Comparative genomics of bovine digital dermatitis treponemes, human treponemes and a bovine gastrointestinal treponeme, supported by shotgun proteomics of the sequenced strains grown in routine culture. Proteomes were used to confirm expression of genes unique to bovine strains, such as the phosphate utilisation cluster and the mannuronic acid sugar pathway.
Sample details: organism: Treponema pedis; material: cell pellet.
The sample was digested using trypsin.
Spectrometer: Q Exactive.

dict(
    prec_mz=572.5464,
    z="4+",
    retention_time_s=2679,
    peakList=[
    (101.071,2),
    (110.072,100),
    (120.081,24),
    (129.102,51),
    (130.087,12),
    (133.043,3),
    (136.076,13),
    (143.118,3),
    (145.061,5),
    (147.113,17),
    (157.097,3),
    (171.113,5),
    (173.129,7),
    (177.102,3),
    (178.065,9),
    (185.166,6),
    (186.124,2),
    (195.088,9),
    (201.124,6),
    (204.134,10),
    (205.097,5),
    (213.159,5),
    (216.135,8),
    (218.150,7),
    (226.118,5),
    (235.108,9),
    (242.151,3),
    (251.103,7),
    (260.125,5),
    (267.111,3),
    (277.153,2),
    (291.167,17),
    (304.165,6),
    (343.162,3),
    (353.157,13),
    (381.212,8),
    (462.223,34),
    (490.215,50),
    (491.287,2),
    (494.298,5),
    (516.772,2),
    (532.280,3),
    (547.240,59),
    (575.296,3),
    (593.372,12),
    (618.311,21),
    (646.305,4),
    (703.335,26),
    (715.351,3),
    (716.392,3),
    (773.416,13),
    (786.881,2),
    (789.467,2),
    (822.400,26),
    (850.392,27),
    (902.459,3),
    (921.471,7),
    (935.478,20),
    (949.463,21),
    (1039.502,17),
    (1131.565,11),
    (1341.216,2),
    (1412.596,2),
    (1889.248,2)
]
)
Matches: {"HGTGHGVGFVLSVHEGPQSISGK": "99%"}
PTMs: none | Molecular formula: C100H155N31O31 | Theoretical neutral mass: 2286.1505 Da | Explained intensity: 80% | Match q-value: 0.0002 | Measured neutral mass: 2286.156 Da | Stretches of unproven order: H1-G2, T3-G4, L11-S12, V13-H14, P17-Q18, S19-I20
Fragment annotation:
* 101.071 = immonium Q
* 110.072 = immonium H
* 120.081 = immonium F
* 129.102 = y1-H2O
* 130.087 = y1-NH3
* 145.061 = int SG
* 147.113 = y1
* 157.097 = int GV
* 173.129 = int LS-CO
* 177.102 = int GF-CO
* 185.166 = int VL-CO
* 186.124 = y2-H2O
* 195.088 = b2
* 201.124 = int LS
* 204.134 = y2
* 205.097 = int GF
* 213.159 = int VL
* 226.118 = int PQ
* 267.111 = int HE
* 291.167 = y3
* 304.165 = int VGF
* 343.162 = b8-H2O++
* 353.157 = b4
* 462.223 = a5
* 490.215 = b5
* 491.287 = y5
* 547.240 = b6
* 575.296 = b12++
* 618.311 = a7
* 646.305 = b7
* 703.335 = b8
* 716.392 = y7
* 773.416 = y8
* 822.400 = a9
* 850.392 = b9
* 902.459 = y9
* 921.471 = a10
* 949.463 = b10
* 1131.565 = b12-H2O